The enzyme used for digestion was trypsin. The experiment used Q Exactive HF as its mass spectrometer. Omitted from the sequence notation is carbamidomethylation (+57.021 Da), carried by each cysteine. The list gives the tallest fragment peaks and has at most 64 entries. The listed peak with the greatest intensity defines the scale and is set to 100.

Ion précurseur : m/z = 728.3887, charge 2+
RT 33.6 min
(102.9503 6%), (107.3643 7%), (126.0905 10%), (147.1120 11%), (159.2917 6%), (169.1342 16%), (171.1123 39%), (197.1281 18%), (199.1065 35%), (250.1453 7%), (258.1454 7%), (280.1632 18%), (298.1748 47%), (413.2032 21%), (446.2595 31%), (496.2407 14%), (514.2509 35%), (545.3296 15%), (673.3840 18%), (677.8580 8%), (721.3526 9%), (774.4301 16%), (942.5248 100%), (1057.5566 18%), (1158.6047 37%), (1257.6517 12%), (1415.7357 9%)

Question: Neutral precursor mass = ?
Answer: It is 1454.763 Da, since (m/z − 1.00728) × 2 gives that value.

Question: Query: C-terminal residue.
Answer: K, lysine.

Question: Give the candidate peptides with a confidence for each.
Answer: TPVTDPATGAVK[Acetyl]EK
Estimated confidence: near certain, 99%

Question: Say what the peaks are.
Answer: 147.1120 y1; 446.2595 y3; 545.3296 y4; 673.3840 y6; 774.4301 y7; 942.5248 y9; 1057.5566 y10; 1158.6047 y11; 1257.6517 y12; 677.8580 y13^2+; 199.1065 b2; 298.1748 b3; 514.2509 b5; 258.1454 y2-18; 280.1632 b3-18; 496.2407 b5-18; 171.1123 a2; 169.1342 internal PV-28; 197.1281 internal PV; 413.2032 internal PVTD; 126.0905 imm(K(ac)-17)

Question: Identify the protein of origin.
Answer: Very long-chain specific acyl-CoA dehydrogenase, mitochondrial (ACADVL, P49748), residues 265 to 278.

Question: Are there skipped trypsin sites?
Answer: The peptide contains none.

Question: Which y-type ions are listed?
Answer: y1, y3, y4, y6, y7, y9, y10, y11, y12 and y13.